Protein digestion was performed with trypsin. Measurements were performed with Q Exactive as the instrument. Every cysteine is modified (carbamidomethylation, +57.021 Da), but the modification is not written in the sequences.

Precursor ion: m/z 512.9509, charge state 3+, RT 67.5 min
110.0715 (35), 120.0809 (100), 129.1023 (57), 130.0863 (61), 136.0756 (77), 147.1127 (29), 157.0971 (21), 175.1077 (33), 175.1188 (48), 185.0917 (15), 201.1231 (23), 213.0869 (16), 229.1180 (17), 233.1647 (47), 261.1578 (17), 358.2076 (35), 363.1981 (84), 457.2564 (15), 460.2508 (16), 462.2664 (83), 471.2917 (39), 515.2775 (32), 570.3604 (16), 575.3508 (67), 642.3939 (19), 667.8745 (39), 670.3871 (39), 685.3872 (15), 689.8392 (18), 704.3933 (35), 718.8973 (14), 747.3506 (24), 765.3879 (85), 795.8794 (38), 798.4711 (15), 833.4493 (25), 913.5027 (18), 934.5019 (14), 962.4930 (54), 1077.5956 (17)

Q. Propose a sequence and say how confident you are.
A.
  TTTRPLYELVTSR (0.99)

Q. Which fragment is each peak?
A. 136.0756 [Imm-Y], 175.1077 [a2], 175.1188 [y1], 185.0917 [b2-H2O], 201.1231 [int(VT)], 363.1981 [y3], 460.2508 [b4], 462.2664 [y4], 575.3508 [y5], 642.3939 [a6], 667.8745 [y11²⁺], 670.3871 [b6], 704.3933 [y6], 833.4493 [b7], 934.5019 [a8], 962.4930 [b8], 1077.5956 [y9]